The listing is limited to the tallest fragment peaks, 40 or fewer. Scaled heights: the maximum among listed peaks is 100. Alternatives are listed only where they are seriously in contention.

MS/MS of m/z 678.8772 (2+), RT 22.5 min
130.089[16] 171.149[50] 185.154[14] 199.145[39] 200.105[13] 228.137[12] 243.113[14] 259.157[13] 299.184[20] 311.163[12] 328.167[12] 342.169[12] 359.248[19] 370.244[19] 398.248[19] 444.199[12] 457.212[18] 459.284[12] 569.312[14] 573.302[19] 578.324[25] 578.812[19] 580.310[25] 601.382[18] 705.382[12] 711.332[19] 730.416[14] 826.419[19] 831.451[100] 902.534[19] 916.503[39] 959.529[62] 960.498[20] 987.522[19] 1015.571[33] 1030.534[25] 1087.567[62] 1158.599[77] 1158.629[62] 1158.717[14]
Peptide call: VVAGAGATEIELAR (confidence 90%)
Modifications: none | Theoretical neutral mass: 1355.7409 Da | Matched intensity: 41% | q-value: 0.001 | Observed mass: 1355.740 Da
Identified fragments: 831.451 = y7, 1158.599 = y12, 959.529 = y9, 1087.567 = y11, 171.149 = a2, 199.145 = b2, 1030.534 = y10, 730.416 = y6

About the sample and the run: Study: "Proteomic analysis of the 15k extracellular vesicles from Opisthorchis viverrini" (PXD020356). The sample was taken from Opisthorchis viverrini. Cleaved with trypsin. The measurements were made on TripleTOF 6600.